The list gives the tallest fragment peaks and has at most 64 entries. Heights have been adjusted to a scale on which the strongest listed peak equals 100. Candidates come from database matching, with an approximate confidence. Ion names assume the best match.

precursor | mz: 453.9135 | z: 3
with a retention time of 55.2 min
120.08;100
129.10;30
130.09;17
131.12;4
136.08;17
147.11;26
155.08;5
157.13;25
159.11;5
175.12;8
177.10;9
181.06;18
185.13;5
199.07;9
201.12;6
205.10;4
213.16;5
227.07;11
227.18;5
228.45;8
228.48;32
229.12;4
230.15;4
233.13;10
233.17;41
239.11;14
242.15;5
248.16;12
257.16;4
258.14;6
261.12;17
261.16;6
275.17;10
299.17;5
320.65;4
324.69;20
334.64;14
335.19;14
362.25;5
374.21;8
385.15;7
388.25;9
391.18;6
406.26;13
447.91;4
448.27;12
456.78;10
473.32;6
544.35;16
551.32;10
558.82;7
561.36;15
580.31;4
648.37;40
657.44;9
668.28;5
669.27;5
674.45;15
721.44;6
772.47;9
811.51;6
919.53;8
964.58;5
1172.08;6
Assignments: 147.11 y1 | 248.16 y2 | 335.19 y3 | 448.27 y4 | 561.36 y5 | 674.45 y6 | 811.51 y7 | 406.26 y7²⁺ | 456.78 y8²⁺ | 558.82 y10²⁺ | 129.10 y1-H2O | 130.09 y1-NH3 | 230.15 y2-H2O | 227.07 b2-NH3 | 668.28 b6-H2O | 669.27 b6-NH3 | 334.64 b6-H2O²⁺ | 391.18 b7-H2O²⁺ | 447.91 p-H2O³⁺ | 120.08 immonium F
Putative peptide: QDGFTHILLSTK
Conf.: very strong
Calculated monoisotopic mass: 1358.7194 Da | Error: -0.5 ppm | Matched intensity: 41% | Cleavages seen: 9 of 11 | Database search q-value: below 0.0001 | Source protein: Chromodomain Y-like protein (CDYL, Q9Y232) | Organism: Homo sapiens | Order not fixed by the main ion series: Q1-D2, G3-F4

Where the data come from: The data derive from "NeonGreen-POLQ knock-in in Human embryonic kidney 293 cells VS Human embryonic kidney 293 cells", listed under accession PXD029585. The sample material stems from Homo sapiens. Conditions of this sample: strain: HEK-293T; material: nuclear extract; extract: mNeonGreen-Trap immunoprecipitation. Digestion enzyme: trypsin. Note that the data were acquired on Orbitrap Exploris 480 with HCD fragmentation.